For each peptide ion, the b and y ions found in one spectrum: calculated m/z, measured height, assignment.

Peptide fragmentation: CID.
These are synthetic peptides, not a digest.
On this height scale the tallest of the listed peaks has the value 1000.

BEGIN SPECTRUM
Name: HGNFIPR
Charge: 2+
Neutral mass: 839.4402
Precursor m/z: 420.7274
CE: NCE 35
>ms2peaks
175.119 [50] y1
195.088 [390] b2
272.172 [210] y2
309.131 [90] b3
323.687 [20] y5++
333.672 [10] b6++
385.256 [150] y3
456.199 [90] b4
532.324 [310] y4
569.283 [200] b5
646.367 [630] y5
666.336 [20] b6
703.389 [1000] y6
END SPECTRUM

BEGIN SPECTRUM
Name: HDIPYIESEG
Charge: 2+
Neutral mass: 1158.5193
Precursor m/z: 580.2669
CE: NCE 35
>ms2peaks
205.082 [10] y2
292.114 [80] y3
366.177 [70] b3
370.192 [20] b6++
421.157 [120] y4
434.714 [230] b7++
478.230 [40] b8++
534.241 [1000] y5
542.751 [400] b9++
626.293 [50] b5
739.377 [210] b6
794.357 [90] y7
868.420 [250] b7
955.452 [80] b8
END SPECTRUM

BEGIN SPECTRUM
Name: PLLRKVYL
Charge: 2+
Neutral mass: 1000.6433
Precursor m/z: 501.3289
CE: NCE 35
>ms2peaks
211.144 [80] b2
295.165 [240] y2
354.250 [80] b6++
396.261 [40] y6++
435.782 [1000] b7++
452.803 [60] y7++
480.329 [50] b4
522.329 [20] y4
608.424 [100] b5
678.430 [40] y5
707.493 [410] b6
791.514 [180] y6
870.556 [30] b7
904.598 [30] y7
END SPECTRUM

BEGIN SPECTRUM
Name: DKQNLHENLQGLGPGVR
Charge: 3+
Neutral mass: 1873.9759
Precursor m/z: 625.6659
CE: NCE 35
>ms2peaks
186.598 [20] b3++
214.634 [10] y4++
243.145 [40] y5++
244.129 [60] b2
274.187 [40] y2
300.161 [50] b5++
328.198 [60] y7++
331.209 [20] y3
368.690 [30] b6++
372.188 [30] b3
392.227 [70] y8++
428.262 [400] y4
433.212 [30] b7++
448.769 [90] y9++
485.283 [970] y5
486.231 [240] b4
490.233 [60] b8++
505.791 [90] y10++
546.775 [720] b9++
570.312 [130] y11++
598.367 [350] y6
599.315 [220] b5
610.805 [860] b10++
638.841 [180] y12++
639.315 [250] b11++
655.389 [1000] y7
695.383 [880] y13++
724.368 [260] b13++
736.374 [90] b6
752.405 [90] y14++
772.894 [60] b14++
783.447 [370] y8
801.405 [70] b15++
816.434 [150] y15++
850.939 [70] b16++
865.416 [100] b7
880.482 [60] y16++
896.531 [50] y9
979.459 [70] b8
1010.574 [10] y10
1092.543 [80] b9
END SPECTRUM

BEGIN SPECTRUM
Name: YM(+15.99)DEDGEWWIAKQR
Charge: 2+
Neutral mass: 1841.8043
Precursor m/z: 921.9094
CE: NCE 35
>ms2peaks
303.178 [77] y2
426.133 [77] b3
431.272 [154] y3
502.310 [615] y4
587.312 [154] y9++
615.394 [385] y5
644.825 [154] y10++
670.202 [308] b5
709.347 [539] y11++
766.860 [385] y12++
801.473 [461] y6
840.378 [154] y13++
856.267 [154] b7
987.552 [539] y7
1042.346 [77] b8
1173.616 [1000] y9
1288.643 [231] y10
1341.509 [77] b10
1532.713 [154] y12
END SPECTRUM

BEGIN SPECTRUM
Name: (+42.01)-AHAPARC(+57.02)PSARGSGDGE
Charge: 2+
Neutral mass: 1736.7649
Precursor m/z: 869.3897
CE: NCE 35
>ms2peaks
251.114 [20] b2
322.151 [30] b3
609.301 [50] b11++
646.342 [20] b6
708.818 [20] y14++
709.839 [20] b14++
744.336 [20] y15++
767.352 [1000] b15++
795.863 [30] b16++
806.373 [20] b7
932.407 [20] y10
1092.438 [20] y11
END SPECTRUM

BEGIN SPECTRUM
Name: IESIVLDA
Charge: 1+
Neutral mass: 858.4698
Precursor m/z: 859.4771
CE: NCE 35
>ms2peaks
330.166 [50] b3
417.234 [80] y4
443.250 [40] b4
530.318 [20] y5
542.318 [500] b5
617.350 [90] y6
655.403 [560] b6
770.429 [1000] b7
END SPECTRUM

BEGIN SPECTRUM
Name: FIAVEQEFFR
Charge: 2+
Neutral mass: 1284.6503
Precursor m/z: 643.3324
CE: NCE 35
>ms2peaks
261.160 [270] b2
322.187 [120] y2
332.197 [250] b3
428.203 [20] y6++
431.265 [130] b4
469.256 [130] y3
513.256 [100] y8++
560.308 [100] b5
569.798 [30] y9++
598.298 [130] y4
688.366 [50] b6
726.357 [260] y5
817.409 [70] b7
855.400 [640] y6
954.468 [320] y7
964.477 [80] b8
1025.505 [1000] y8
1111.546 [50] b9
END SPECTRUM

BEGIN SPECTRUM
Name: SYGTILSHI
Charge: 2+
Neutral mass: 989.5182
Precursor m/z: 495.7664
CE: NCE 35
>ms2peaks
251.103 [338] b2
269.161 [59] y2
308.124 [74] b3
356.193 [162] y3
370.719 [29] y7++
409.172 [132] b4
430.219 [1000] b8++
452.250 [44] y8++
469.277 [368] y4
522.256 [118] b5
582.361 [221] y5
635.340 [103] b6
683.409 [74] y6
722.372 [59] b7
740.430 [926] y7
859.431 [721] b8
END SPECTRUM